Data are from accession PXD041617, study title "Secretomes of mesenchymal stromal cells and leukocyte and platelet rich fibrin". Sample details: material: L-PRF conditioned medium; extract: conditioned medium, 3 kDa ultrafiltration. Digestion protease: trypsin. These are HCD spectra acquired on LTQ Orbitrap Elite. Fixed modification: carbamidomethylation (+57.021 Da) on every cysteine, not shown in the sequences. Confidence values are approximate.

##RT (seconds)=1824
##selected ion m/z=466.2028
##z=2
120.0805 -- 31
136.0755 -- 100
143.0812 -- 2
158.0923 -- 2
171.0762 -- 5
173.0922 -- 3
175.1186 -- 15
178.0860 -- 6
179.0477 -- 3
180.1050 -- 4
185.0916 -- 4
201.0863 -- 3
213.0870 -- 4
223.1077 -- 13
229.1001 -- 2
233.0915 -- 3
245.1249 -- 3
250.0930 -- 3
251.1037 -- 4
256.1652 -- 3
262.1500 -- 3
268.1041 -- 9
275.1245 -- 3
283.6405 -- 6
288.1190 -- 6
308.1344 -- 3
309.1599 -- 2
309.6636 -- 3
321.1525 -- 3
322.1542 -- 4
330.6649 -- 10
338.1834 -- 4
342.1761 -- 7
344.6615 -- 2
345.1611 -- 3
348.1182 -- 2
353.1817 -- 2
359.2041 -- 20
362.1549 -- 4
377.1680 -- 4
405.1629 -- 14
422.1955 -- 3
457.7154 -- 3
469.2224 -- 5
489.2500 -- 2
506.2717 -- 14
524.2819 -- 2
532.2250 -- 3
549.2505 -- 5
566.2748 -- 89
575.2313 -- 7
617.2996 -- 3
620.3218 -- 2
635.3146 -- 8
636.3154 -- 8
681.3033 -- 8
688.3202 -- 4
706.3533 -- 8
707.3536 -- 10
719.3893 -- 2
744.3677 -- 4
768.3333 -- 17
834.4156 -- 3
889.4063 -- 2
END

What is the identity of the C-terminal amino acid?
Arginine (R).

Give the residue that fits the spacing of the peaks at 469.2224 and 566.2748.
Delta = 97.0524; match: proline (P) (residue mass 97.0528).

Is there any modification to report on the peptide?
Modifications to report: none.

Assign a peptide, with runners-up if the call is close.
{"YSDPMYR": "confident"}

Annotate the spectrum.
- immonium Y, 136.0755
- y4, 566.2748
- y6, 768.3333
- y1, 175.1186
- a2, 223.1077
- y5, 681.3033
- y4(2+), 283.6405
- y4-17, 549.2505
- y3, 469.2224
- b2, 251.1037
- int DP, 213.0870
- int DP-28, 185.0916
- y2, 338.1834
- y2-17, 321.1525
- b2-18, 233.0915
- y4-17(2+), 275.1245
- y1-17, 158.0923
- int PM, 229.1001
- b3-18, 348.1182

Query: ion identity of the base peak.
m/z 136.0755: immonium Y, the immonium ion of tyrosine.